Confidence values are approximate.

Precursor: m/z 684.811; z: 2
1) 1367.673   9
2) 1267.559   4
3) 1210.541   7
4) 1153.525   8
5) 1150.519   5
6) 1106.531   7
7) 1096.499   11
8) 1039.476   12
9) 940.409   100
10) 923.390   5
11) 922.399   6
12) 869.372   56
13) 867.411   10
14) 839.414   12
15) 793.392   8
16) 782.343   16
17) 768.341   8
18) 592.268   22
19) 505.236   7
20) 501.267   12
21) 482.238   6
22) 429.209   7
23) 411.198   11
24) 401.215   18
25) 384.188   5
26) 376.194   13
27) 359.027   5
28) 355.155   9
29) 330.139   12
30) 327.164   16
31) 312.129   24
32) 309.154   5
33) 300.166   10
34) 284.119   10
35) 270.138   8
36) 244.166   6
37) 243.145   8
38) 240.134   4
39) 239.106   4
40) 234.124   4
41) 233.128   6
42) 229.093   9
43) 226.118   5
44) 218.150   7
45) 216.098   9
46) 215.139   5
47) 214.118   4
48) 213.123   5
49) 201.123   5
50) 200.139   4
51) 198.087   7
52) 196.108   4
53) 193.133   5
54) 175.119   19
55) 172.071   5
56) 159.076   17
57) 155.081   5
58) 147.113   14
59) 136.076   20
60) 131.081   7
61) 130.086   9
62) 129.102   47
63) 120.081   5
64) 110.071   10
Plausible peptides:
1. TGGGGVASW(kyn)SESNR 0.90
Theoretical neutral mass: 1367.6066 Da
Backbone bonds with an ion: 12 of 13
Identified fragments:
m/z 131.08: a2
m/z 159.08: b2
m/z 172.07: internal GGG
m/z 175.12: y1
m/z 198.09: b3-H2O
m/z 214.12: internal GGV
m/z 216.10: b3
m/z 229.09: internal GGGG
m/z 312.13: b5-H2O
m/z 330.14: b5
m/z 376.19: y3
m/z 401.22: a6
m/z 411.20: b6-H2O
m/z 429.21: b6
m/z 482.24: b7-H2O
m/z 505.24: y4
m/z 592.27: y5
m/z 782.34: y6
m/z 869.37: y7
m/z 922.40: y8-H2O
m/z 923.39: y8-NH3
m/z 940.41: y8
m/z 1039.48: y9
m/z 1096.50: y10
m/z 1153.53: y11
m/z 1210.54: y12
m/z 1267.56: y13

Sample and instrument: Organisms in this study: Spodoptera frugiperda and Trichoplusia ni. Experimental condition: strain: Sf21; material: cells; extract: tryptic peptides, high pH reversed-phase prefractionated; method: MaxQuant Andromeda peak list, HCD FTMS. Proteolysis was carried out with trypsin. The software merged each recognised isotope cluster into one peak at charge 1.